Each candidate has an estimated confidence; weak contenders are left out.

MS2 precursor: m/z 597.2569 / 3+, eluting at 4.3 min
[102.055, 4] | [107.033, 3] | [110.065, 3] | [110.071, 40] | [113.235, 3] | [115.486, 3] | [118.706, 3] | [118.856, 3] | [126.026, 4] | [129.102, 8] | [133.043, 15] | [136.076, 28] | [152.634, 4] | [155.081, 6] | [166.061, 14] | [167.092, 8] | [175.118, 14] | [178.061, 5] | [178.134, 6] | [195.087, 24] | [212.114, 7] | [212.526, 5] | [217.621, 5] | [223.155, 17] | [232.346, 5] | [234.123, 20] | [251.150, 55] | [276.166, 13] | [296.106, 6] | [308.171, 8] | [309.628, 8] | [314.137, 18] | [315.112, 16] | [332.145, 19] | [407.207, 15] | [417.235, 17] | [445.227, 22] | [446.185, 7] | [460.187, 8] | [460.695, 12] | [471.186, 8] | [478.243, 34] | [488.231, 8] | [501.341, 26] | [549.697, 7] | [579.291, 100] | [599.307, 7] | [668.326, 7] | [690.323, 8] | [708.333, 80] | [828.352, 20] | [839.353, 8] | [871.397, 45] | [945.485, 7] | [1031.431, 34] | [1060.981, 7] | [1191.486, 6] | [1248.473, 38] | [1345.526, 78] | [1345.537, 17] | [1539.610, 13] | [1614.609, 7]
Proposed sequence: LHGHPGC[+57.0215]C[+57.0215]YETAMTR
Estimated confidence: high
Alternatives: none found
Molecular formula: C73H112N24O23S3 | Theoretical neutral mass: 1788.7494 Da | Precursor error: -0.3 ppm | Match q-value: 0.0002 | Order taken from the database: L1-H2
Ions assigned: 579.291 [y5+]; 708.333 [y6+]; 251.150 [b2+]; 871.397 [y7+]; 110.071 [imm(H)]; 1248.473 [y10+]; 1031.431 [y8+]; 478.243 [y4+]; 136.076 [imm(Y)]; 195.087 [int HG]; 445.227 [b4+]; 332.145 [int HGH]; 1345.537 [y11+]; 223.155 [a2+]; 417.235 [a4+]; 315.112 [int PGC[+57.0215]]; 407.207 [y3+]; 133.043 [imm(C(cam))]; 175.118 [y1+]; 1539.610 [y13+]; 276.166 [y2+]; 690.323 [y6-H2O+]; 167.092 [int HG-CO]; 308.171 [b3+]; 460.187 [b8++]; 599.307 [b6+]; 155.081 [int PG]; 102.055 [imm(E)]

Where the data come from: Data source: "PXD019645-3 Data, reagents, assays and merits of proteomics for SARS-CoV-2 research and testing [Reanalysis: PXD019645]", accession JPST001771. Conditions of this sample: material: cells. Digestion of the proteins employed trypsin. The experiment used Orbitrap Fusion Lumos as its mass spectrometer.